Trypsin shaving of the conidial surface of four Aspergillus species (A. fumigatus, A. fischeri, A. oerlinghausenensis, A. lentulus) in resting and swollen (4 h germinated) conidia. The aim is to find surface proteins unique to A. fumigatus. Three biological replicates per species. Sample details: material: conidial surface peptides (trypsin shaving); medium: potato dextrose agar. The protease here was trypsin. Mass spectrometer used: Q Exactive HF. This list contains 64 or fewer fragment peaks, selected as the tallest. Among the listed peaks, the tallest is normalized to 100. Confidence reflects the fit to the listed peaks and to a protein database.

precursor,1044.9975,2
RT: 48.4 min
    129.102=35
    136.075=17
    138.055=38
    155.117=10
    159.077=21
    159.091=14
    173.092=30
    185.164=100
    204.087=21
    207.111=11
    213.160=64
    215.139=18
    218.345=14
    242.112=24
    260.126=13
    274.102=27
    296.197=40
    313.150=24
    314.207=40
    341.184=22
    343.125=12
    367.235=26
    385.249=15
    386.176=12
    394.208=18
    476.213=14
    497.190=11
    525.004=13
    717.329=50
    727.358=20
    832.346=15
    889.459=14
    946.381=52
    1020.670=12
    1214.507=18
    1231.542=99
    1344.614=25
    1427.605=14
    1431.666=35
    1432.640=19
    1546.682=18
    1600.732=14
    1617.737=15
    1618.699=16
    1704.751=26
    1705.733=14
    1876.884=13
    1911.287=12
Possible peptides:
1. VITASADSIWVNDRDANNQ | 0.99
Calculated mass: 2087.9872 Da
Precursor error: -3.2 ppm
Explained intensity: 68%
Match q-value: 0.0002
Source protein: Glycosyl hydrolase, putative (AFUA_2G00680, Q4WIT8)
Location: 326-344
Order taken from the database: V1-I2, W10-V11, R14-Q19
Peak labels: y6 at 717.329; y7 at 832.346; y8 at 946.381; y10 at 1231.542; y11 at 1344.614; y12 at 1431.666; y13 at 1546.682; y14 at 1617.737; y15 at 1704.751; b2 at 213.160; b3 at 314.207; b4 at 385.249; y10-NH3 at 1214.507; b3-H2O at 296.197; b4-H2O at 367.235; b8-H2O at 727.358; a2 at 185.164; int. AS at 159.077; int. TA at 173.092; int. IT at 215.139; int. TAS-H2O at 242.112; int. TAS at 260.126; int. SAD at 274.102; int. NDR at 386.176; immonium W at 159.091